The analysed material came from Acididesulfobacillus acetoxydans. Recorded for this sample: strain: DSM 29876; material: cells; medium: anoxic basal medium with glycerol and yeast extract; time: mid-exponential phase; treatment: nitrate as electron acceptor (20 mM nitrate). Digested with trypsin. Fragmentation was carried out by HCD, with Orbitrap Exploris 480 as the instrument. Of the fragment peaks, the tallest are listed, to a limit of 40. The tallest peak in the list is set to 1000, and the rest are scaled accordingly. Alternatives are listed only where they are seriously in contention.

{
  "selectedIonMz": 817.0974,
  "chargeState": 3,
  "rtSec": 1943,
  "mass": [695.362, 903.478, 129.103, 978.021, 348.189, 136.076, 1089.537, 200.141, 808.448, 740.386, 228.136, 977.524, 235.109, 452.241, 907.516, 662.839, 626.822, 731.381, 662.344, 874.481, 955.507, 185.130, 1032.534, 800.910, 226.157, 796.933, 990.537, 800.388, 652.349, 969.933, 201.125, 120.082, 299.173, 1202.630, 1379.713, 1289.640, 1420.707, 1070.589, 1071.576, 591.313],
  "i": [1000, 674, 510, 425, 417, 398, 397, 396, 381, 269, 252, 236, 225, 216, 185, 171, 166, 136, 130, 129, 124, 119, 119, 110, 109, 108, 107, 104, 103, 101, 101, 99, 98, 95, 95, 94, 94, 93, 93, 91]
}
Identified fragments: 120.082 Imm-F, 136.076 Imm-Y, 348.189 y6++, 591.313 y10-H2O++, 695.362 y6, 808.448 y7, 907.516 y8, 1070.589 y9
Likeliest peptide: IKDAVQDIFGYEYVLPTHQGR 60%; alternatively something unlisted 40%
Neutral mass: 2448.270 Da
Further peaks fit a co-eluting peptide: NLATGRPVEQGEAVGIIAAQSIGEPGTQLTMR, charge 4, m/z 816.94; its peaks: 228.136 b2, 299.173 b3, 903.478 y8, 1089.537 y10, 1202.630 y11